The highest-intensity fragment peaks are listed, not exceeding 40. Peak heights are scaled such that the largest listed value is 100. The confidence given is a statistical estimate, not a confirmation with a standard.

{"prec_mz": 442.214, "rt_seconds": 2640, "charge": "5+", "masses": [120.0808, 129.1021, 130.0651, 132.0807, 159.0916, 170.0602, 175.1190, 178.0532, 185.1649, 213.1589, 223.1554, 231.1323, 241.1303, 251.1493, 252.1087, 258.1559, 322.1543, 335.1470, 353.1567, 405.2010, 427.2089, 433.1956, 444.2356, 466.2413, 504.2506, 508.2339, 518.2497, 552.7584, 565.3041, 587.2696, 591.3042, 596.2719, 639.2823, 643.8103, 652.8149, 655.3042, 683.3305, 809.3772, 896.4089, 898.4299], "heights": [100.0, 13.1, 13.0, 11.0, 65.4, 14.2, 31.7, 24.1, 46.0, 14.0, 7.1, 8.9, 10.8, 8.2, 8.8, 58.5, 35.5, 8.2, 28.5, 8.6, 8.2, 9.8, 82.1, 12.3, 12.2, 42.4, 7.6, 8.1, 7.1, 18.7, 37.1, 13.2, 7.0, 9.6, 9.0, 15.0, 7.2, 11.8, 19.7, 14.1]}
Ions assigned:
y1 +R: 175.1190
y2 +M[Oxidation]: 322.1543
y3 +W: 508.2339
y4 +F: 655.3042
b2 +VL: 213.1589
b5 +TNH: 565.3041
b14³⁺: 518.2497
y2-CH4SO: 258.1559
y3-CH4SO: 444.2356
y4-CH4SO: 591.3042
y6-CH4SO: 809.3772
y7-CH4SO: 896.4089
a2: 185.1649
internal-HI-CO: 223.1554
internal-HI: 251.1493
internal-NH: 252.1087
internal-TNH-H2O: 335.1470
internal-TNH: 353.1567
internal-HTGH: 433.1956
internal-LTNH: 466.2413
imm. F: 120.0808
imm. W: 159.0916
Top hit: VLTNHIHTGHHSSMFWM[Oxidation]R [90%]
PTMs: oxidation on M17 | Molecular formula: C97H143N31O25S2 | Monoisotopic mass: 2206.0313 Da | Share of listed intensity explained: 76% | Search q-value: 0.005 | Protein: Protein arginine N-methyltransferase 5 (PRMT5, O14744) | Location: 137-154 | Organism: Homo sapiens | Measured neutral mass: 2206.034 Da

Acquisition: The biological material was derived from Homo sapiens. The digestion used trypsin. Data were collected with HCD fragmentation on Orbitrap Fusion.